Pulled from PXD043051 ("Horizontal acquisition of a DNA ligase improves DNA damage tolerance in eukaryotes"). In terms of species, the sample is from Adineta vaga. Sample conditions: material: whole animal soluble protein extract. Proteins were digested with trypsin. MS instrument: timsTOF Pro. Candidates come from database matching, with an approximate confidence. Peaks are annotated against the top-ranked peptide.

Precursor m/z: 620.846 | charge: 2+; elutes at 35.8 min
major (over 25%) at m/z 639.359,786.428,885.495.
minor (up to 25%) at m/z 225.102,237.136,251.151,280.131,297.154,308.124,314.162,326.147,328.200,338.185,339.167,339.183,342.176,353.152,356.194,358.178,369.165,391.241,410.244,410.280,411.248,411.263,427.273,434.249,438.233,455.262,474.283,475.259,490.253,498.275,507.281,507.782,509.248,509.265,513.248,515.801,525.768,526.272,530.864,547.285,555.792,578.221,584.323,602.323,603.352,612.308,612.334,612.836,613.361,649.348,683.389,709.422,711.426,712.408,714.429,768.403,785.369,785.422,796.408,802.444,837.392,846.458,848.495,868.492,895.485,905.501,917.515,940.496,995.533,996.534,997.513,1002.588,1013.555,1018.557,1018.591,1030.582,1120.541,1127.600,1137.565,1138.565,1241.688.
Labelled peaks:
internal HV 237.136
a3 328.200
b3-18 338.185
b3-17 339.167
internal NQV 342.176
b3 356.194
y3 411.248
y7-18^2 434.249
b4-17 438.233
b4 455.262
internal VFLD 475.259
y8-18^2 498.275
y8^2 507.281
y4-17 509.248
internal FLDH 513.248
y4 526.272
y9-17^2 555.792
b5-18 584.323
parent-17^2 612.334
parent-17^2 M+1 612.836
y5 639.359
y6 786.428
y7 885.495
y8-17 996.534
y8 1013.555
y9 1127.600
Peptide call: LNQVFLDHVR - very high, 99%
Mods: none; Elemental formula: C56H89N17O15; Monoisotopic mass: 1239.6724 Da; Share of listed intensity explained: 66%